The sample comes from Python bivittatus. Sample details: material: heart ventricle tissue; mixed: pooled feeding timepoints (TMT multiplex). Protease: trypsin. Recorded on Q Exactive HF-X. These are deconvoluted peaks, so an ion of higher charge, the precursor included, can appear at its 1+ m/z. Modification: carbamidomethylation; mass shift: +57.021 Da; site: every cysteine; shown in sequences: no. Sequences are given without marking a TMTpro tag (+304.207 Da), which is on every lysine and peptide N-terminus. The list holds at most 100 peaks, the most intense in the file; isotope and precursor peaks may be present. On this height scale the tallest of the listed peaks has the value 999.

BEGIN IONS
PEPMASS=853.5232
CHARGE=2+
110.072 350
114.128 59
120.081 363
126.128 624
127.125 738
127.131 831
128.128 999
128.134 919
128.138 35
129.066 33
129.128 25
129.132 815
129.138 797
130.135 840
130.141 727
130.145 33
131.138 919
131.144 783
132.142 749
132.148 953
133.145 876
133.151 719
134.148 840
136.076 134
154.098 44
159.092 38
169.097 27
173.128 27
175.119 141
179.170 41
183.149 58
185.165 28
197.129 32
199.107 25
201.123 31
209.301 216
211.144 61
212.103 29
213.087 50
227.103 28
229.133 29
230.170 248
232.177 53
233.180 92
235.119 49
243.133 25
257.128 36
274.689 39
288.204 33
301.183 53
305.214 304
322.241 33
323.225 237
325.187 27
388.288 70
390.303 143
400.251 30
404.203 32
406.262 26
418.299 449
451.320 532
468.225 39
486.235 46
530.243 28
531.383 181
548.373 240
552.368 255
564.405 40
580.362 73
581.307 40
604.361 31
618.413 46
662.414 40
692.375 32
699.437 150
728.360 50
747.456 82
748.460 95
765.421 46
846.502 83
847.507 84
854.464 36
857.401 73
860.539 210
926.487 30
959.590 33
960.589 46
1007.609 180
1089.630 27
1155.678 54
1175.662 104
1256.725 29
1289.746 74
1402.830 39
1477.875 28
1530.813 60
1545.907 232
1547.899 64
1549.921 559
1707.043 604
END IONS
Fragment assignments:
  128.13 reporter ion
  132.15 reporter ion
  128.13 reporter ion
  131.14 reporter ion
  133.15 reporter ion
  130.14 reporter ion
  134.15 reporter ion
  127.13 reporter ion
  129.13 reporter ion
  129.14 reporter ion
  131.14 reporter ion
  132.14 reporter ion
  127.13 reporter ion
  130.14 reporter ion
  133.15 reporter ion
  126.13 reporter ion
  451.32 y1
  418.30 b1
  120.08 imm(F)
  305.21 tag ion
  552.37 y2
  860.54 b5
  531.38 b2
  1007.61 b6
  699.44 y3
  390.30 a1
  1175.66 y7
  847.51 y4 M+1
  846.50 y4
  747.46 b4
  618.41 b3
  128.14 reporter ion
  130.15 reporter ion
  959.59 y5
  129.13 reporter ion
Top candidate: IISELFFTK
Reliability: 0.99
Other contenders: none
Modifications: only the fixed ones; Formula: C70[13C]14H134N12[15N]4O20; Mass error: +0.4 ppm; Bonds covered: 8 of 8; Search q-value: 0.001; Neutral mass: 1705.032 Da